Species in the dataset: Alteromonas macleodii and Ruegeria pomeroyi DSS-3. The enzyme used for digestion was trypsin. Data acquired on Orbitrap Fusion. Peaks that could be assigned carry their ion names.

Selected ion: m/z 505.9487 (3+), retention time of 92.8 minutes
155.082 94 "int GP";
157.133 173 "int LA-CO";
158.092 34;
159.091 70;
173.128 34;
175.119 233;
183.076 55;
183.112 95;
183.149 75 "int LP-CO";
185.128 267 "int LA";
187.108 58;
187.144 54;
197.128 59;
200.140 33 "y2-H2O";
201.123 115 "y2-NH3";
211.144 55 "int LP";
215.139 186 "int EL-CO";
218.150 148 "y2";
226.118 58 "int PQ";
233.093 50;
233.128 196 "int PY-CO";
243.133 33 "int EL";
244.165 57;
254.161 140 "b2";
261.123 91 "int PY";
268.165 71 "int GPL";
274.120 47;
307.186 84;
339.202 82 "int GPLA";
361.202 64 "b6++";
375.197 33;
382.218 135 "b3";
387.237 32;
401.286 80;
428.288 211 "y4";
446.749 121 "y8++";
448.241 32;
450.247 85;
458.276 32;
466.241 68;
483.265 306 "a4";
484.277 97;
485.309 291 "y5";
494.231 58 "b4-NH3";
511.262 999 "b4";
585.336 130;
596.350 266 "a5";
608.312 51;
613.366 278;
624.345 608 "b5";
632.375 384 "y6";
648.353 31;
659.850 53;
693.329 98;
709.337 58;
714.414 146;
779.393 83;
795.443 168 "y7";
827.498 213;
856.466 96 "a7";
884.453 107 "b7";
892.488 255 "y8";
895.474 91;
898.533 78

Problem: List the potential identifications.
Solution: RPQELPYFGPLAK
Confidence in the match: 0.99

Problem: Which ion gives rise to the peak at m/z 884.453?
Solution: m/z 884.453, ion b7, the first 7 residues (RPQELPY), charge 1+.